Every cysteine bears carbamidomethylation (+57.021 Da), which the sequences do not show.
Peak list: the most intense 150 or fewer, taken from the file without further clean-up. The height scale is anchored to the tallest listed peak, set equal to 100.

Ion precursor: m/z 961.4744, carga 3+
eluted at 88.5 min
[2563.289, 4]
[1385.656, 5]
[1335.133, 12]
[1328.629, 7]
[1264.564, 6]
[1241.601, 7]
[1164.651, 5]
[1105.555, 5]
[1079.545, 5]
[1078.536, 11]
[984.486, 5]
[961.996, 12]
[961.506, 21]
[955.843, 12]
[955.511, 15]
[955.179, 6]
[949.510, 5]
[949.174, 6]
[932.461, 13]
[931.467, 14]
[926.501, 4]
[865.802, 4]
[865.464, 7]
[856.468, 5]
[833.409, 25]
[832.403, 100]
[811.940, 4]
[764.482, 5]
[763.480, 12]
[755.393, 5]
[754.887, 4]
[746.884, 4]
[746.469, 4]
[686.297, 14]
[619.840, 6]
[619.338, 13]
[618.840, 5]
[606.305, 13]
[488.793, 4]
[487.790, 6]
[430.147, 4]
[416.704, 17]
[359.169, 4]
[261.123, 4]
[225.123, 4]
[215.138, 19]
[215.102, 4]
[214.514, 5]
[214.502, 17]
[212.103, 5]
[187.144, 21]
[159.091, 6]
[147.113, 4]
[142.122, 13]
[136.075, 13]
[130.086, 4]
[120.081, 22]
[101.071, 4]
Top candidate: LTDGTFEVGVHIADVSYFVPEGSSLDK (0.90)
Mods: none
Calculated mass: 2881.4022 Da
Error: -0.3 ppm
Share of listed intensity explained: 49%
Backbone bonds with an ion: 8 of 26
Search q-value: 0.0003
From protein: DIS3-like exonuclease 2 (Dis3l2, Q8CI75)
Protein positions: 397-423
Protein's organism: Mus musculus
Observed mass: 2881.401 Da
Order taken from the database: L1-T2, D3-V15, P20-E21, G22-D26
Identified fragments:
| m/z | ion |
|---|---|
| 120.081 | imm. F |
| 130.086 | y1-NH3 |
| 136.075 | imm. Y |
| 147.113 | y1 |
| 187.144 | a2 |
| 215.102 | int(DV) |
| 215.138 | b2 |
| 359.169 | y7-H2O^2 |
| 416.704 | y8^2 |
| 606.305 | y6 |
| 832.403 | y8 |
| 833.409 | y8+i |
| 931.467 | y9 |
| 1078.536 | y10 |
| 1079.545 | y10+i |
| 1241.601 | y11 |
| 1328.629 | y12 |

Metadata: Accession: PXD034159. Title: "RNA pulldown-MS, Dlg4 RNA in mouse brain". The origin of the sample is Mus musculus. Recorded for this sample: material: brain lysate; extract: RNA pulldown eluate (biotin elution). For digestion, trypsin was used. These spectra were measured on Q Exactive HF.